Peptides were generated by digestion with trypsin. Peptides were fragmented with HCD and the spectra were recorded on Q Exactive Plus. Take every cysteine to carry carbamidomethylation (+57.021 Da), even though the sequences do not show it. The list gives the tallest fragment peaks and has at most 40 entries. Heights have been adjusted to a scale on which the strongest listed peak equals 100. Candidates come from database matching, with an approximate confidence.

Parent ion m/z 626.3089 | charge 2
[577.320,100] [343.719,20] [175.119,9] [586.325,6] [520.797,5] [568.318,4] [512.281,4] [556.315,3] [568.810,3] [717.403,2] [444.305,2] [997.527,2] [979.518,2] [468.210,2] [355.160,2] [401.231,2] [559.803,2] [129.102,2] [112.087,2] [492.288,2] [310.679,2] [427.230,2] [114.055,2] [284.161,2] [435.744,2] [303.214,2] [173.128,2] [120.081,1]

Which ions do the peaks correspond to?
{"y(1) +R": 175.12, "y(3) +LR": 444.31, "y(5) 2+ +LE": 343.72, "y(6) 2+ +D": 401.23, "b(1) +[Acetyl]-A": 114.06, "b(3) +GL": 284.16, "y(4)-NH3": 556.32, "y(7)-H3PO4 2+": 435.74, "y(8)-H3PO4 2+": 492.29, "y(9)-H3PO4 2+": 520.80, "b(5)-H3PO4": 468.21, "b(9)-H3PO4": 979.52, "p-H3PO4 2+": 577.32, "imm R-NH3": 112.09}

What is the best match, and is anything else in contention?
1) [Acetyl]-AGLS[Phospho]DLELRR: near certain, 99%